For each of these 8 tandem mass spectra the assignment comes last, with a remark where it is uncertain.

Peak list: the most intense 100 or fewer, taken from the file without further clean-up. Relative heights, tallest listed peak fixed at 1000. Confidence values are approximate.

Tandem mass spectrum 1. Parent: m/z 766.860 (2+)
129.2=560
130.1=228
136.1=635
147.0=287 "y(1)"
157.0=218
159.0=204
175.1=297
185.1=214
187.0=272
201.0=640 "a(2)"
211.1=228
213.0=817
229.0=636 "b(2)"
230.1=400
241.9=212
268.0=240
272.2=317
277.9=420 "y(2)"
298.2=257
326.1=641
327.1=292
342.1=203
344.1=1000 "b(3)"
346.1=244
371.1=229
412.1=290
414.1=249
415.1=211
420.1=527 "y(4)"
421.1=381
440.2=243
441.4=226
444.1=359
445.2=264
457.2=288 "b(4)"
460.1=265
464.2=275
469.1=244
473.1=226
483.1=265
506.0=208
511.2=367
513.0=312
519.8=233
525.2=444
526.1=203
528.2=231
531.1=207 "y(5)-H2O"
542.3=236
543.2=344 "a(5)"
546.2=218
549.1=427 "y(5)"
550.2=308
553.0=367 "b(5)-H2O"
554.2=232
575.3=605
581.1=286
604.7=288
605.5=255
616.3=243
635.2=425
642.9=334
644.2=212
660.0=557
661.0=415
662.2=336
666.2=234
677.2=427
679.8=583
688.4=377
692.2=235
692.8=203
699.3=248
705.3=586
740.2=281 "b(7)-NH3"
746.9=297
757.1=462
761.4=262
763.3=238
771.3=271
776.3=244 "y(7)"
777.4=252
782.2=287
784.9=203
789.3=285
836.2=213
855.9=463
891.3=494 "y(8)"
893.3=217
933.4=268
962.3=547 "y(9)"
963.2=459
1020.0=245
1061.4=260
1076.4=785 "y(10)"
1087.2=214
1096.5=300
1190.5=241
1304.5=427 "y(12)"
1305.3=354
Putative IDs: {"MPDLNAN[Deamidated]NIEAAMK": "55%", "MPDLNANN[Deamidated]IEAAMK": "40%"}
Species: Trichodesmium erythraeum

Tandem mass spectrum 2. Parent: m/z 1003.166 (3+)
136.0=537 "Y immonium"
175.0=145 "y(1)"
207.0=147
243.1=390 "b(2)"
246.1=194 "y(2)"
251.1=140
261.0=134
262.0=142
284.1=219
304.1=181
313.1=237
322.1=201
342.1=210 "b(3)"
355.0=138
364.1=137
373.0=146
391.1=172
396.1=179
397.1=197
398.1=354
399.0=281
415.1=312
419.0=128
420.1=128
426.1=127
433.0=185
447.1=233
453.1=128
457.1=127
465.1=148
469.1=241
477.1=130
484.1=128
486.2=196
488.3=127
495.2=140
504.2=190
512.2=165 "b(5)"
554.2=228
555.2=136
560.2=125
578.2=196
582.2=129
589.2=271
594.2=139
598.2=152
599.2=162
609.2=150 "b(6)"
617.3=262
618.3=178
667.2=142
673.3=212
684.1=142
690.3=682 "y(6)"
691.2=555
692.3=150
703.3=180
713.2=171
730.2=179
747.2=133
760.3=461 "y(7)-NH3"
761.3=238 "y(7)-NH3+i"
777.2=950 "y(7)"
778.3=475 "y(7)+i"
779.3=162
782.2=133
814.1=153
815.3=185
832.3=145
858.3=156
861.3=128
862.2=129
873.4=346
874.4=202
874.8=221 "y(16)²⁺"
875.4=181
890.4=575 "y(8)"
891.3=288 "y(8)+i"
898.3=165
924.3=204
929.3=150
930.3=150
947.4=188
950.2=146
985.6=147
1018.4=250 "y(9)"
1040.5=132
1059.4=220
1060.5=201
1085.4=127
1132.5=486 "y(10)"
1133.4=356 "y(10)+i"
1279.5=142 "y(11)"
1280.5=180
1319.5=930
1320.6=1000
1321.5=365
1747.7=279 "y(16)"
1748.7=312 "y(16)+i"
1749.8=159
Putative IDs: {"NQVGLPTAYALMPGENAFNQLSPFAEAR picked at isotope +1": "98%"}
Matched intensity: 32%
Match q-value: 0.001
Species: Trichodesmium erythraeum

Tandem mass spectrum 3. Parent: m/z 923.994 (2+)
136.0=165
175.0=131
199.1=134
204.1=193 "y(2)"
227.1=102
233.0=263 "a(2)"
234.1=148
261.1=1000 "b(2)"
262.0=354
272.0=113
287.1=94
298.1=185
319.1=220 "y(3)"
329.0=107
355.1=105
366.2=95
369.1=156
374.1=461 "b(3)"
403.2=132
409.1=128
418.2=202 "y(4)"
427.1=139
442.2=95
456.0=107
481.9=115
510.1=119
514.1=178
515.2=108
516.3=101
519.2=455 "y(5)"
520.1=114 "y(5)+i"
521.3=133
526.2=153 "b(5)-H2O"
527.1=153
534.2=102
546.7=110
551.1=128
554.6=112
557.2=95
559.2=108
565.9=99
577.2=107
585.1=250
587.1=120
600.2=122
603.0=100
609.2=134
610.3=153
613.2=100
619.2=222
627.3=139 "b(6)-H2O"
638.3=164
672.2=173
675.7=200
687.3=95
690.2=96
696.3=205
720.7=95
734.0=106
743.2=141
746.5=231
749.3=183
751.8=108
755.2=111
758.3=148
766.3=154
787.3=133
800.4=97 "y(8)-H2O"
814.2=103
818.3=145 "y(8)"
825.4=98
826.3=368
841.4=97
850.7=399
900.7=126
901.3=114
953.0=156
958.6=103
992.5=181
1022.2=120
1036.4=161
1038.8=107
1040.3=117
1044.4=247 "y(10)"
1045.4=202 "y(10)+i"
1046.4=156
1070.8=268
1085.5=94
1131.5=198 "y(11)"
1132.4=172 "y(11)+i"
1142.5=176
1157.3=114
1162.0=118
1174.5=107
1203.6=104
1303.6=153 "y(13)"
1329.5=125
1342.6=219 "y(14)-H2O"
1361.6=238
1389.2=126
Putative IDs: {"IFLIGTASPEAEVTVN[Deamidated]GK": "95%"}
Matched intensity: 28%
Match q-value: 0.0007
Species: Trichodesmium erythraeum

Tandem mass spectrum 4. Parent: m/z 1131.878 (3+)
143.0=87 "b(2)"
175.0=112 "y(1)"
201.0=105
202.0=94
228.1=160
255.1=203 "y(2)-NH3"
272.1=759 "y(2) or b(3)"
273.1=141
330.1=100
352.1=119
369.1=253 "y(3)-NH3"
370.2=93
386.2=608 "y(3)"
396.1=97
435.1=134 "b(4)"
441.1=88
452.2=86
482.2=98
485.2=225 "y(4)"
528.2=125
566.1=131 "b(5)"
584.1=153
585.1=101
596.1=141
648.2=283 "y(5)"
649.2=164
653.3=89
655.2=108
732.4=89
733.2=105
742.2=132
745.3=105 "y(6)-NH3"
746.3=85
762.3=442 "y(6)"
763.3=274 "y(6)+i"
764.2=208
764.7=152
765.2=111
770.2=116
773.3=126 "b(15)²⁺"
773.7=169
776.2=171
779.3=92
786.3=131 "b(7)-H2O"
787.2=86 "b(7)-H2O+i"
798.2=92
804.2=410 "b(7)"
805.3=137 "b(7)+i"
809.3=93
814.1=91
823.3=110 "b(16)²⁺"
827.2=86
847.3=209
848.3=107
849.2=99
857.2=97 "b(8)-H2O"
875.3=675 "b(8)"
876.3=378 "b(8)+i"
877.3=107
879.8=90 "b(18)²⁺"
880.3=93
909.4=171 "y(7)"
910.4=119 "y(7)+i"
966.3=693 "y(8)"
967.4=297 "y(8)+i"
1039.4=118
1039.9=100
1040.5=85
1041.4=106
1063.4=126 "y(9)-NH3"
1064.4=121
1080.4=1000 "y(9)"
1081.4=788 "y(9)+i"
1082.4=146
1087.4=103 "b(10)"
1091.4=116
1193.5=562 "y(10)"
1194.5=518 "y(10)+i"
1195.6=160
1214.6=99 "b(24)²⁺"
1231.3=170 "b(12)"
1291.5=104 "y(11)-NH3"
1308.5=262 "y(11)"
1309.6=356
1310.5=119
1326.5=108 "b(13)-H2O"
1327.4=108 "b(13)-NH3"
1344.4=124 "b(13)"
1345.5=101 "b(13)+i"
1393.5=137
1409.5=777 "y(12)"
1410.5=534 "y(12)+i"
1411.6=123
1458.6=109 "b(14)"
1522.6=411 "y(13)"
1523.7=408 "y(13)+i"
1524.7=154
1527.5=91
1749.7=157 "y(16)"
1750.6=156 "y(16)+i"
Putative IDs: {"AAEYMTHAPN[Deamidated]GSINSVGGIITDINGFNYVNPR": "80%", "AAEYMTHAPNGSINSVGGIITDIN[Deamidated]GFNYVNPR": "10%"}
Species: Trichodesmium erythraeum

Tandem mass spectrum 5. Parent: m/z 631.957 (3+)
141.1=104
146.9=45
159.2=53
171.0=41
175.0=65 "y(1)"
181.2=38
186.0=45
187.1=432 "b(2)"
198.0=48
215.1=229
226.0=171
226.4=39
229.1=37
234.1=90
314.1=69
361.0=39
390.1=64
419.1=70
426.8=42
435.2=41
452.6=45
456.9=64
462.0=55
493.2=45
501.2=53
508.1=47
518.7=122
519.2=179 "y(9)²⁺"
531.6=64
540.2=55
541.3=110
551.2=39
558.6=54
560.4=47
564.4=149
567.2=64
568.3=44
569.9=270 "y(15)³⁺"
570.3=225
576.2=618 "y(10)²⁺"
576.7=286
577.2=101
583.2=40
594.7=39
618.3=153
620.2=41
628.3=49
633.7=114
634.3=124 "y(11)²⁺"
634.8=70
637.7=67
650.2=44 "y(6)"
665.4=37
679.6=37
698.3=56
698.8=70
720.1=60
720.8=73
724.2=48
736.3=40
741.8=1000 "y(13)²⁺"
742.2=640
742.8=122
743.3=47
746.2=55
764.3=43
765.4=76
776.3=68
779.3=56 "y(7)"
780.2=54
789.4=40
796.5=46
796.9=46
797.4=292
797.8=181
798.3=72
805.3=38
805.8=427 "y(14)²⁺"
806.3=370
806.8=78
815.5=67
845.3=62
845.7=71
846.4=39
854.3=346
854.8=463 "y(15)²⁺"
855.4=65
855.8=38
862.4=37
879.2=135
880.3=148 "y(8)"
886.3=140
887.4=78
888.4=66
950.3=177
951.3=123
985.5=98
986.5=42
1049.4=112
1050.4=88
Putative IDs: {"GEPQSEN[Deamidated]DRTEAALGYR": "90%"}
Matched intensity: 32%
Species: Trichodesmium erythraeum

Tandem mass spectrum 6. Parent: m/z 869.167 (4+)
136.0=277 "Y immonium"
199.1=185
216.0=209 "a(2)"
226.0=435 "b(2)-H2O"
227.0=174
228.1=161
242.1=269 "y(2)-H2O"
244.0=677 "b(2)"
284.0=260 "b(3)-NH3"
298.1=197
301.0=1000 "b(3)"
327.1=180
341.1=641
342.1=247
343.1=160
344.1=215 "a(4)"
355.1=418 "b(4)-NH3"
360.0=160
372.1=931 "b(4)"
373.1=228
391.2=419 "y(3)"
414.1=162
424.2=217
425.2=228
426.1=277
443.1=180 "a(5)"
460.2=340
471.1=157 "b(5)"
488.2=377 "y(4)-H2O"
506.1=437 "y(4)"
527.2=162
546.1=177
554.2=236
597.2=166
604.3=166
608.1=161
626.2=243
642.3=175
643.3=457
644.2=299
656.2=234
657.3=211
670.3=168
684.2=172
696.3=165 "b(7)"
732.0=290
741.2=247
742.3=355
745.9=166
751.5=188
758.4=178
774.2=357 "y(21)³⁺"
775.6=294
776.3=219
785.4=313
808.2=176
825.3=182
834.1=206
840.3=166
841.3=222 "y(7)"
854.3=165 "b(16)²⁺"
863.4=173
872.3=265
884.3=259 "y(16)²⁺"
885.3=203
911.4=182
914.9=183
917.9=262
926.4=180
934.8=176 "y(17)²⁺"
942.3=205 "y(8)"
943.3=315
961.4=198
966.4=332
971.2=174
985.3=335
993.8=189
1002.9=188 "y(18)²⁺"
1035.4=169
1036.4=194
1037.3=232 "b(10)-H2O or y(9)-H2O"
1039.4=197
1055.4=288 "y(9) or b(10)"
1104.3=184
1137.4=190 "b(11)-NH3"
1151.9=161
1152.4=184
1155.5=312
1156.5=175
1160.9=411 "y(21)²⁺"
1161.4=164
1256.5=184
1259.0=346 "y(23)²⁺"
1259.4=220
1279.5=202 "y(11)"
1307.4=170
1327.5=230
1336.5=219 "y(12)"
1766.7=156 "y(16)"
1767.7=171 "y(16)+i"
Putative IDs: {"NEGAVPQDFPVPFAHTPSFVGSHITGYDN[Deamidated]MLK": "98%"}
Matched intensity: 40%
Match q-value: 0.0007
Species: Trichodesmium erythraeum

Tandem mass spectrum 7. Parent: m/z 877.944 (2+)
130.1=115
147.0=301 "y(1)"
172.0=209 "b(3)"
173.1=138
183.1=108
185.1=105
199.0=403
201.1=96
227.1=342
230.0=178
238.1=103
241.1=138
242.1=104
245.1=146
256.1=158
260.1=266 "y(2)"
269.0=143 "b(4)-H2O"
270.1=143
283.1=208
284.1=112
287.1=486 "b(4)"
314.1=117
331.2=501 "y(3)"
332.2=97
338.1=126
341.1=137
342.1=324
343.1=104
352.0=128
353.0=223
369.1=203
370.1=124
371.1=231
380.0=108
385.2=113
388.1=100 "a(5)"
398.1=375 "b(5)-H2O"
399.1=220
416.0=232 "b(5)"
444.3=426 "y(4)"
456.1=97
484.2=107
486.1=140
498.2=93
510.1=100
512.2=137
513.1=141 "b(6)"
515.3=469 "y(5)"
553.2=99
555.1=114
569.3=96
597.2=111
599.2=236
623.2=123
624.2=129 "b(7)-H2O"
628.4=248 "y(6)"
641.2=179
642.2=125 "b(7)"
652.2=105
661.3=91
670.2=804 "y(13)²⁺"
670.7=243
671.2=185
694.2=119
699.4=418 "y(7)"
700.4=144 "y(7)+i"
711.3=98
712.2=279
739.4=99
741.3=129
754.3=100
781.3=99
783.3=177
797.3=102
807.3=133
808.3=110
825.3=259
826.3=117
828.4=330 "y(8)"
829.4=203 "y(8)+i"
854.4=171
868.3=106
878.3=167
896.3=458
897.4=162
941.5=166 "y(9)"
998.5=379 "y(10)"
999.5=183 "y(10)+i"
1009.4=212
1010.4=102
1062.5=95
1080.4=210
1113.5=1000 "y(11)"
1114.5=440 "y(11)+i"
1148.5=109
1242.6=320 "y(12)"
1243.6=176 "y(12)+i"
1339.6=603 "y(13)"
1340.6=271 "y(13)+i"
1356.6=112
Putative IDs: {"GGGDEPEN[Deamidated]GLEALAIALK": "98%"}
Matched intensity: 47%
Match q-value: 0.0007
Species: Trichodesmium erythraeum

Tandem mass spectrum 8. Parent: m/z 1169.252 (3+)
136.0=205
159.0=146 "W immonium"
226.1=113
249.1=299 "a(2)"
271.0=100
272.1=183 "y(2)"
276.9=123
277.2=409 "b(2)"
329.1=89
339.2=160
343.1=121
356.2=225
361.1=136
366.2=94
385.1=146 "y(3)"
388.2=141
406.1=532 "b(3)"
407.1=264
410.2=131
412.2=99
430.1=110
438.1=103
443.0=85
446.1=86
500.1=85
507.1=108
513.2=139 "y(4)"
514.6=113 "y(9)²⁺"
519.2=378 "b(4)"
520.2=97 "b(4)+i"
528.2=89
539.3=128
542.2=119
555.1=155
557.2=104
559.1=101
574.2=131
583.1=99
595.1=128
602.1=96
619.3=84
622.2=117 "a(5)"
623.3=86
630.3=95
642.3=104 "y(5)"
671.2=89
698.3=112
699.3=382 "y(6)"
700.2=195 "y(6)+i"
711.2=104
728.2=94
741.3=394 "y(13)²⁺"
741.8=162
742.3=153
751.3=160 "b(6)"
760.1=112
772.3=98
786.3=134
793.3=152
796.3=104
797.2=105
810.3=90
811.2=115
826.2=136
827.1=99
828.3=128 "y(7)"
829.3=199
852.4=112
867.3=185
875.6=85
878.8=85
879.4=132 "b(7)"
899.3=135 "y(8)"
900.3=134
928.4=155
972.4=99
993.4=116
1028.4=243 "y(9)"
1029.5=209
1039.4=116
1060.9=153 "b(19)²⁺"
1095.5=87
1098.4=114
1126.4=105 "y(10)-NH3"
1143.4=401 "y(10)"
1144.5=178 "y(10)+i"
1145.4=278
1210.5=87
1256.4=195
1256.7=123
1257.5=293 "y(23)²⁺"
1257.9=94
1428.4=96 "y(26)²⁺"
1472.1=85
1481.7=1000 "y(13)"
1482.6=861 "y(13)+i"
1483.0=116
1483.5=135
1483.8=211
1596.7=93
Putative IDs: {"YLELMTQLSQAANSWSSIPQIDEAEGEKLPR picked at isotope +1": "98%"}
Matched intensity: 46%
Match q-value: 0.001
Species: Trichodesmium erythraeum

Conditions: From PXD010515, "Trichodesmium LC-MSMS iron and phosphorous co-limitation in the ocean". Sample: Trichodesmium erythraeum IMS101. Proteins were cut into peptides with trypsin. What were the spectra measured on? Orbitrap Fusion. MS2 resolution: low (0.5 m/z tolerance).